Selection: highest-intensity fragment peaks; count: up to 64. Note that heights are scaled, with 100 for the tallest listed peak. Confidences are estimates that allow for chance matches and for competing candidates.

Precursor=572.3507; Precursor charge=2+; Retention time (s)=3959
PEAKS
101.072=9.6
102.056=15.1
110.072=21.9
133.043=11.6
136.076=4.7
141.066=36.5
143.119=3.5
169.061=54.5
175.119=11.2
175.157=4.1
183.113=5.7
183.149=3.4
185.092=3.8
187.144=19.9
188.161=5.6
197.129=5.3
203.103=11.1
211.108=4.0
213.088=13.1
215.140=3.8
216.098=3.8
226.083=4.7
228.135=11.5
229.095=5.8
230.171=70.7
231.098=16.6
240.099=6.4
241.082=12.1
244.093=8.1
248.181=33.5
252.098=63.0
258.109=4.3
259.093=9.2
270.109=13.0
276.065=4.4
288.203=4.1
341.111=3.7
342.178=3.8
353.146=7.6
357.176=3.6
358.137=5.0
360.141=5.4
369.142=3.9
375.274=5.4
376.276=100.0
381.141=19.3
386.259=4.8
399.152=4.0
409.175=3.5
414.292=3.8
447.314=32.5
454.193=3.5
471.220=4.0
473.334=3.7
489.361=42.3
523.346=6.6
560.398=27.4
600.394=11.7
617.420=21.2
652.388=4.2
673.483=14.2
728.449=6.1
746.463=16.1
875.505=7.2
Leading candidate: LNNELLAK[+229.1629]
Probability: 0.99
Also possible: none
Modifications: a TMT 6/10/11-plex tag on K8
Chemical formula: C48[13C]4H91N12[15N]O15
Calculated monoisotopic mass: 1142.6862 Da
Backbone bonds with an ion: 6 of 7
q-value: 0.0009
Source protein: Alpha-1-antiproteinase (SERPINA1, P34955)
Protein positions: 289-296
Stretches of unproven order: L1-N2
Fragment matches:
- 102.06: Imm-E
- 211.11: b2-NH3
- 228.14: b2
- 230.17: intact tag
- 342.18: b3
- 357.18: internal-NEL
- 358.14: internal-NNE
- 376.28: y1
- 447.31: y2
- 454.19: b4-NH3
- 471.22: b4
- 560.40: y3
- 673.48: y4

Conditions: Derived from Bos taurus. Conditions of this sample: material: serum. The protease used was trypsin. Instrument for these spectra: Q Exactive.